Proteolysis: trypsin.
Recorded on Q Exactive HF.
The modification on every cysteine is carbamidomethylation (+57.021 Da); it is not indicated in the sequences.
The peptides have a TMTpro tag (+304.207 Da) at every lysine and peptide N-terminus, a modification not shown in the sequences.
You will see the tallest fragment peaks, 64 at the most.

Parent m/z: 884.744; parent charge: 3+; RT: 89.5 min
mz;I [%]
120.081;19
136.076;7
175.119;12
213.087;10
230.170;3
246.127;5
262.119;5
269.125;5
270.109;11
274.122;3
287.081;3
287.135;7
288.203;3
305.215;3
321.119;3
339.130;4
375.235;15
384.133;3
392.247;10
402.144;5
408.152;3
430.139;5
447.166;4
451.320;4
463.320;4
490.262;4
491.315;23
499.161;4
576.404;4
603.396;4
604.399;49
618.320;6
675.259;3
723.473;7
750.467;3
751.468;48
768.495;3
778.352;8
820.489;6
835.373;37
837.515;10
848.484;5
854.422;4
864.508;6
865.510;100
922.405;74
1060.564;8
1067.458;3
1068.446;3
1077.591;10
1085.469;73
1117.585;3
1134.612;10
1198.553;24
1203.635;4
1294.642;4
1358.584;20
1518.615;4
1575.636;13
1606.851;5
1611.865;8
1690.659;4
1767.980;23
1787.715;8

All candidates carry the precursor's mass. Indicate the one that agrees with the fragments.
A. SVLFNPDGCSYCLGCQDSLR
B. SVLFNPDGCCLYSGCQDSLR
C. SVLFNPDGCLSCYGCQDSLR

B: SVLFNPDGCCLYSGCQDSLR.

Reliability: 0.99
Fragment ions:
mz,ion
175.119,y1
288.203,y2
375.235,y3
490.262,y4
618.320,y5
778.352,y6
835.373,y7
922.405,y8
1085.469,y9
1198.553,y10
1358.584,y11
1518.615,y12
1575.636,y13
1690.659,y14
1787.715,y15
392.247,b1
491.315,b2
604.399,b3
751.468,b4
865.510,b5
1077.591,b7
1134.612,b8
1294.642,b9
1067.458,y9-18
1068.446,y9-17
848.484,b5-17
1060.564,b7-17
1117.585,b8-17
463.320,a2
576.404,a3
723.473,a4
837.515,a5
213.087,int. PD
246.127,int. CL-28
262.119,int. FN
270.109,int. PDG
274.122,int. CL
430.139,int. PDGC
120.081,F immonium
136.076,Y immonium
305.215,tag ion